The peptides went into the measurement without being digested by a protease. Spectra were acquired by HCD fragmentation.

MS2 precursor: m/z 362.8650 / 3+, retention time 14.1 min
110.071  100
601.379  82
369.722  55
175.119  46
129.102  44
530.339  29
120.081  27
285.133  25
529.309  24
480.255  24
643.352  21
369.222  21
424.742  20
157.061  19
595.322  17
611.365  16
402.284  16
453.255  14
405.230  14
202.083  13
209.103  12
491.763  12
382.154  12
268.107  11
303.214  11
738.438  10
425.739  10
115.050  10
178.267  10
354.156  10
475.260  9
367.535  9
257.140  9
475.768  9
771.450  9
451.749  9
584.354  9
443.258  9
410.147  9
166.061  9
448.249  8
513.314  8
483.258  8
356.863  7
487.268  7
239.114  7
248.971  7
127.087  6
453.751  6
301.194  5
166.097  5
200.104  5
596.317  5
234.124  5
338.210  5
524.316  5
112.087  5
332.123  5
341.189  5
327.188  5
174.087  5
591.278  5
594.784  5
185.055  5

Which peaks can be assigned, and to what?
y1 +R: 175.119
y2 +K: 303.214
y3 +V: 402.284
y4 +Q: 530.339
y5 +A: 601.379
y5^2: 301.194
y6 +H: 738.438
y6^2: 369.722
y7^2 +F: 443.258
b2 +SN: 202.083
y4-NH3: 513.314
y5-NH3: 584.354
y8-NH3^2: 491.763
b2-NH3: 185.055
b3-NH3: 332.123
a2: 174.087
p-H2O^3: 356.863
int AQ: 200.104
int HA: 209.103
int FH-CO: 257.140
int FH: 285.133
H immonium: 110.071
R-NH3 immonium: 112.087
F immonium: 120.081

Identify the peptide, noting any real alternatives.
SNFHAQVKR
Reliability: 0.99

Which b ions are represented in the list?
b2.